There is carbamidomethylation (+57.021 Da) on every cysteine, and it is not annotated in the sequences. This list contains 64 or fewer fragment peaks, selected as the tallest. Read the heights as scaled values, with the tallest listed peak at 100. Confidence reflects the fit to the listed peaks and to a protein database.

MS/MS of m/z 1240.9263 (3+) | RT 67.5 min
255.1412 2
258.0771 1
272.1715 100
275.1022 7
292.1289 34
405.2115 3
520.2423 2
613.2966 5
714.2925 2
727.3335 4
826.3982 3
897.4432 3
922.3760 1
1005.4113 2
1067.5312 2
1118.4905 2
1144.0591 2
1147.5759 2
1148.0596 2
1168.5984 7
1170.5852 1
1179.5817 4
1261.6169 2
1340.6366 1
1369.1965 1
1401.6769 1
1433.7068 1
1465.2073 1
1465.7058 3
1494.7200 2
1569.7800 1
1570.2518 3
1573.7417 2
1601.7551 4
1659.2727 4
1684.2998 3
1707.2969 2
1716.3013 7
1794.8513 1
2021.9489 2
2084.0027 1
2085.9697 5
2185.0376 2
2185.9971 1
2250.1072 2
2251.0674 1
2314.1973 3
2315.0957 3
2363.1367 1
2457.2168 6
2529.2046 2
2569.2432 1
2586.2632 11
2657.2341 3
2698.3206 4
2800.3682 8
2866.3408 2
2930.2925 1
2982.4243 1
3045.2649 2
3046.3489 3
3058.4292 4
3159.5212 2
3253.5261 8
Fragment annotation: 272.1715 (y_2 +PR); 613.2966 (y_5 +PED); 727.3335 (y_6 +N); 826.3982 (y_7 +V); 897.4432 (y_8 +A); 1067.5312 (y_10 +GI); 1168.5984 (y_11 +T); 1340.6366 (y_13 +GD); 2084.0027 (y_19); 2185.0376 (y_20 +T); 2698.3206 (y_25); 292.1289 (b_2 +YQ); 405.2115 (b_3 +I); 520.2423 (b_4 +D); 922.3760 (b_8); 255.1412 (y_2-NH3); 275.1022 (b_2-NH3); 1005.4113 (b_9-H2O); 1118.4905 (b_10-H2O); 1659.2727 (b_31-NH3++); 1716.3013 (b_32-H2O++)
Best match: YQIDGSEETIEVATTRPETM[Oxidation]LGDTGIAVNPEDPR
Confidence: good
Other candidates: -
Mods: oxidation on M20
Molecular formula: C156H250N42O61S
Theoretical neutral mass: 3719.7472 Da
Mass error: +2.6 ppm
Matched intensity: 63%
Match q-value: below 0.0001
Source protein: Valine--tRNA ligase, mitochondrial (SMACR_05409, A0A8S8ZMW2)
Position in protein: 348-381
Organism: Sordaria macrospora
Precursor neutral mass: 3719.757 Da

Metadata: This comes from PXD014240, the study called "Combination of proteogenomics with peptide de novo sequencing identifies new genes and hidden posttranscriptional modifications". The sample comes from Sordaria macrospora. Sample details: strain: R19027 (wild type); genotype: wild type; genome: PRJNA391581; material: mycelium; time: 7 days; medium: BMM liquid medium; method: trypsin digestion, pH 8. The digesting enzyme was trypsin.